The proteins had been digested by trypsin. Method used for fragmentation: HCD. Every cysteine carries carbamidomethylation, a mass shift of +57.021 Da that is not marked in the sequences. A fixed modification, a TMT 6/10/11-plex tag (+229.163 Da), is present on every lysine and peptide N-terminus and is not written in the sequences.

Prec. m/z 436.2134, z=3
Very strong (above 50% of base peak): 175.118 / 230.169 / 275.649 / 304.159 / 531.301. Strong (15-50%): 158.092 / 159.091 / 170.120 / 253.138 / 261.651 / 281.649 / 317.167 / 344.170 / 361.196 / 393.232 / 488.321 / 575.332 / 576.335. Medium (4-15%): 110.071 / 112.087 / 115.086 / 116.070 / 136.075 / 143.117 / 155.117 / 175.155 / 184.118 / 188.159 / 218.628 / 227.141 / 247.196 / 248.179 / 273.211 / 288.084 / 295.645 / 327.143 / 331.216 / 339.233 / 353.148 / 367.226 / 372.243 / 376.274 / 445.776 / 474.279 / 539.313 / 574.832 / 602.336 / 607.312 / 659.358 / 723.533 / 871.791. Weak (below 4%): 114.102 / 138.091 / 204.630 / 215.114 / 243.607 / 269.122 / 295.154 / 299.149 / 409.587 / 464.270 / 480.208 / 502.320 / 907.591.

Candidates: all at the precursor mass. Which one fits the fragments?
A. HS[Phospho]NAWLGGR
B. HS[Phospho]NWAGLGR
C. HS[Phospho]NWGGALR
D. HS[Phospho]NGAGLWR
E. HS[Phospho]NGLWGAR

Answer D: HS[Phospho]NGAGLWR.

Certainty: 99%
Peak labels: 110.071 = H immonium; 112.087 = R-NH3 immonium; 158.092 = y1-NH3; 159.091 = W immonium; 175.118 = y1; 184.118 = b1++; 218.628 = b2-H3PO4++; 230.169 = intact tag; 275.649 = b3-H3PO4++; 304.159 = b4-H3PO4++; 339.233 = a1; 344.170 = y2-NH3; 353.148 = b4++; 361.196 = y2; 367.226 = b1; 474.279 = y3; 531.301 = y4; 602.336 = y5; 607.312 = b4-H3PO4; 659.358 = y6